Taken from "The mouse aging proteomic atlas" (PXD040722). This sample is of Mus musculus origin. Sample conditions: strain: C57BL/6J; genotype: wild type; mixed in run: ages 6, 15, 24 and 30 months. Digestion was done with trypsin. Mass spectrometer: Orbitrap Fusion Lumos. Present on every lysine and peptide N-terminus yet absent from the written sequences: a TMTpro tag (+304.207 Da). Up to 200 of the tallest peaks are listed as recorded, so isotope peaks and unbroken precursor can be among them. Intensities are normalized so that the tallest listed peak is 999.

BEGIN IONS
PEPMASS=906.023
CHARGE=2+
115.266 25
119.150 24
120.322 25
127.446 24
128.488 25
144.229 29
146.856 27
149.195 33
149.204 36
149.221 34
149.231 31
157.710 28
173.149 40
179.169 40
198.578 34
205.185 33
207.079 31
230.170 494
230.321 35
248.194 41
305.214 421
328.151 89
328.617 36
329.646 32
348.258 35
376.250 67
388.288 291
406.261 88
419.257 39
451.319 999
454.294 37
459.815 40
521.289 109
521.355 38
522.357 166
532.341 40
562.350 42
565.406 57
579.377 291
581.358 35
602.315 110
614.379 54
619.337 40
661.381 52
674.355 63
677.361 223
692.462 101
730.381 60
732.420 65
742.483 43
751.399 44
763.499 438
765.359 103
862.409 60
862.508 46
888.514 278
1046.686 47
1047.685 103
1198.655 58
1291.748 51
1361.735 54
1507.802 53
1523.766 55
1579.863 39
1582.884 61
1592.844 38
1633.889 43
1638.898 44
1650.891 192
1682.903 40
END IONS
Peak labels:
mz,ion
451.319,y1 +K
614.379,y2 +Y
1046.686,y3 +K
581.358,y4 2+ +D
406.261,b1 +T
521.289,b2 +D
765.359,b4 +ED
305.214,intact tag
Top candidate: TDEDKYK (95%)
Modifications: only the fixed ones
Cleavages seen: 6 of 6
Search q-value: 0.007
Source protein: Neurolysin, mitochondrial (Nln, Q91YP2)
Protein positions: 234-240
Organism: Mus musculus
Neutral mass: 1810.031 Da